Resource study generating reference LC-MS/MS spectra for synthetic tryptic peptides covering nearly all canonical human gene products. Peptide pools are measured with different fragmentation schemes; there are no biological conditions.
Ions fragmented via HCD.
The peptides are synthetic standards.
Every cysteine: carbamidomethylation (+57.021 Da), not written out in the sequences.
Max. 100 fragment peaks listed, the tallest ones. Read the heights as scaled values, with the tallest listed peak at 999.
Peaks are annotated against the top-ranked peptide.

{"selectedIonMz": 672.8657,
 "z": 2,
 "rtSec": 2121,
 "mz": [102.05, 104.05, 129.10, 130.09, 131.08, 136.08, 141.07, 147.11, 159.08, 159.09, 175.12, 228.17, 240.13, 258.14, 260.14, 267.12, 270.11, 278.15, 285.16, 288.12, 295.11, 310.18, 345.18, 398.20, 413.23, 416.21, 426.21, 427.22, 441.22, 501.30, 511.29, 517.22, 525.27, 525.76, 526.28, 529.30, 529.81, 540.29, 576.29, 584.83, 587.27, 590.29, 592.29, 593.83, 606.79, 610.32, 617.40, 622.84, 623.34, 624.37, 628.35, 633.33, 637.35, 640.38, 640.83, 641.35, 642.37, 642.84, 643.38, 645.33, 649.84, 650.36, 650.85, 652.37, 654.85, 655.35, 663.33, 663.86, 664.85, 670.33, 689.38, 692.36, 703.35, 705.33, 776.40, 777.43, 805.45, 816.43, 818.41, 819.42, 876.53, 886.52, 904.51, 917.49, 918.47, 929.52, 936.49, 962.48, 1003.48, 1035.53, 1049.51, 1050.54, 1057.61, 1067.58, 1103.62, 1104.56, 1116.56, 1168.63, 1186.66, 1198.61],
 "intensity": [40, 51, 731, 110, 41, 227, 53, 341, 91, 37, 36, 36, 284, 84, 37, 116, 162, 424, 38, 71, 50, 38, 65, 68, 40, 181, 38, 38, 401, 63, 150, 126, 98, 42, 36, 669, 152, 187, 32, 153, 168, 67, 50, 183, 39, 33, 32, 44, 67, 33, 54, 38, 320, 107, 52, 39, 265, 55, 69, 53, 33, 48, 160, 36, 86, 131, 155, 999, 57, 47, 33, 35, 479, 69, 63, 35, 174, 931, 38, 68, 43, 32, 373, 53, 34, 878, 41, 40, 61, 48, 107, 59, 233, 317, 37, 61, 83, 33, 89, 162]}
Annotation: 147.11 -> y1 +K; 278.15 -> y2 +M; 441.22 -> y3 +Y; 540.29 -> y4 +V; 703.35 -> y5 +Y; 816.43 -> y6 +L; 929.52 -> y7 +I; 1057.61 -> y8 +K; 1186.66 -> y9 +E; 593.83 -> y9(2+); 637.35 -> y10(2+) +S; 159.08 -> b2 +AS; 288.12 -> b3 +E; 416.21 -> b4 +K; 529.30 -> b5 +I; 805.45 -> b7 +LY; 904.51 -> b8 +V; 1067.58 -> b9 +Y; 1198.61 -> b10 +M; 129.10 -> y1-H2O; 130.09 -> y1-NH3; 260.14 -> y2-H2O; 1168.63 -> y9-H2O; 584.83 -> y9-H2O(2+); 141.07 -> b2-H2O; 270.11 -> b3-H2O; 398.20 -> b4-H2O; 511.29 -> b5-H2O; 624.37 -> b6-H2O; 1050.54 -> b9-NH3; 131.08 -> a2; 501.30 -> a5; 663.86 -> precursor-H2O(2+); 240.13 -> internal EK-H2O; 258.14 -> internal EK; 267.12 -> internal YM-CO; 295.11 -> internal YM; 345.18 -> internal SEK; 102.05 -> imm E; 104.05 -> imm M; 136.08 -> imm Y
Suggested sequence: ASEKILYVYMK (very strong, 99%)
Calculated mass: 1343.7159 Da
Cleavages seen: 10 of 10
Neutral mass: 1343.717 Da
Residues whose order the peaks leave open: none